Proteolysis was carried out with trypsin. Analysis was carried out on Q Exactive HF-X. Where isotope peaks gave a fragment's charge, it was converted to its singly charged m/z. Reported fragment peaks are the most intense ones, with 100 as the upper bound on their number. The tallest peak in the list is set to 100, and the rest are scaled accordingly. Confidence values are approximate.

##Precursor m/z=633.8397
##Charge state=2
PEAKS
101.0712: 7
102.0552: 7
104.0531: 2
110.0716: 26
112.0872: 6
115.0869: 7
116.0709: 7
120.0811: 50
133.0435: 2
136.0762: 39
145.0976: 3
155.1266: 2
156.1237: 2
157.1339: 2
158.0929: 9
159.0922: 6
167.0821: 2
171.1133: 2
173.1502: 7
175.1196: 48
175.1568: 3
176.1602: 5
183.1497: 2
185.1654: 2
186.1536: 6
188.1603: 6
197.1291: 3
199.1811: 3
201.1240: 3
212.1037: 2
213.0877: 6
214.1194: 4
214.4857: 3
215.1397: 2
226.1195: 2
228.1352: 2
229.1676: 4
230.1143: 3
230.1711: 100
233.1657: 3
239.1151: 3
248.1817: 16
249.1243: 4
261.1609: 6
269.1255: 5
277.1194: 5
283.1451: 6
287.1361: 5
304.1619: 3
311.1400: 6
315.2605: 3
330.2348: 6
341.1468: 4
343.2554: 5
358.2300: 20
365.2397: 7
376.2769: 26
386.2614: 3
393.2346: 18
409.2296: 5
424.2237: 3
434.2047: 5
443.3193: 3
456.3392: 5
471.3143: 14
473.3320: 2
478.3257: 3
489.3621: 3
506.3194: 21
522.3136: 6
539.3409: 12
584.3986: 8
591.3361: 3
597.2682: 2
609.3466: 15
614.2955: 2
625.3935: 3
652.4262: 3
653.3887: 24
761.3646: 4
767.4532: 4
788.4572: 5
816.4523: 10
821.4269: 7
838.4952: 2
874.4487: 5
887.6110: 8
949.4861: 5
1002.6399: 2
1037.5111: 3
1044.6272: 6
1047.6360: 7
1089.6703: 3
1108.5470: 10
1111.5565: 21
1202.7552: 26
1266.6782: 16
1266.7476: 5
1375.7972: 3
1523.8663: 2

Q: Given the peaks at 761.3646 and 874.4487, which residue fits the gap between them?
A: The spacing comes out at 113.0841. That corresponds to leucine or isoleucine (L/I), residue mass 113.0841.

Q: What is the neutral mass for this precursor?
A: First m/z − 1.00728, then × 2: 1265.665 Da.

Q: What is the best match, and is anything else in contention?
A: [TMT6plex]-YLFYFER
Conf.: 99%

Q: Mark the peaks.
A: whole tag at 230.1711; immonium F at 120.0811; y1 at 175.1196; immonium Y at 136.0762; b3 at 653.3887; b2 at 506.3194; b1 at 393.2346; parent at 1266.6782; b4 at 816.4523; y1-NH3 at 158.0929; immonium E at 102.0552; a1 at 365.2397; immonium R-NH3 at 112.0872; y2-NH3 at 287.1361; y3-NH3 at 434.2047; y6 at 874.4487; a4 at 788.4572; y5 at 761.3646; a3 at 625.3935; y2 at 304.1619; int LFY at 424.2237; a2 at 478.3257; y4 at 614.2955; y4-NH3 at 597.2682

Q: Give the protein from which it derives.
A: E3 ubiquitin-protein ligase ARIH2 (ARIH2, O95376), residues 365 to 371.

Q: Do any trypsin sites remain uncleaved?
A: Missed cleavages: none.